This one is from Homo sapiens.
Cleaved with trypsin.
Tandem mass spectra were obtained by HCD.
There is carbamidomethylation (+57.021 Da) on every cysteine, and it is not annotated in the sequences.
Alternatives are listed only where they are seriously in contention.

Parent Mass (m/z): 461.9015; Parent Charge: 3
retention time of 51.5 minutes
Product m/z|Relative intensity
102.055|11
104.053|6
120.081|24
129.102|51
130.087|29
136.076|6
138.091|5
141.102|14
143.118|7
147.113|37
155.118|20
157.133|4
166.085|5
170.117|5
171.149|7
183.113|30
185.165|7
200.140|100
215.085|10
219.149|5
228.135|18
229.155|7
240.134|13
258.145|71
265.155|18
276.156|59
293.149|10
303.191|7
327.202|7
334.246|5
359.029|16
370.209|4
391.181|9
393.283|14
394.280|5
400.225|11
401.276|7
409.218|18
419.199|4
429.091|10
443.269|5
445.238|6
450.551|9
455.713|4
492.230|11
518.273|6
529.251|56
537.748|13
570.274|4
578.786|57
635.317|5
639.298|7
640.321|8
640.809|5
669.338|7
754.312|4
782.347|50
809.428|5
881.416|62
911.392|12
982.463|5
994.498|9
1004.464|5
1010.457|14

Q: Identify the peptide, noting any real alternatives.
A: NLVFRDFTDEK
Match confidence: 99%

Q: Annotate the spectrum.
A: 102.055 = immonium E; 120.081 = immonium F; 129.102 = y(1)-H2O; 130.087 = y(1)-NH3; 147.113 = y(1); 200.140 = a(2); 228.135 = b(2); 258.145 = y(2)-H2O; 276.156 = y(2); 327.202 = b(3); 391.181 = y(3); 455.713 = y(7)²⁺; 492.230 = y(4); 518.273 = int VFRD; 529.251 = y(8)²⁺; 570.274 = y(9)-NH3²⁺; 578.786 = y(9)²⁺; 639.298 = y(5)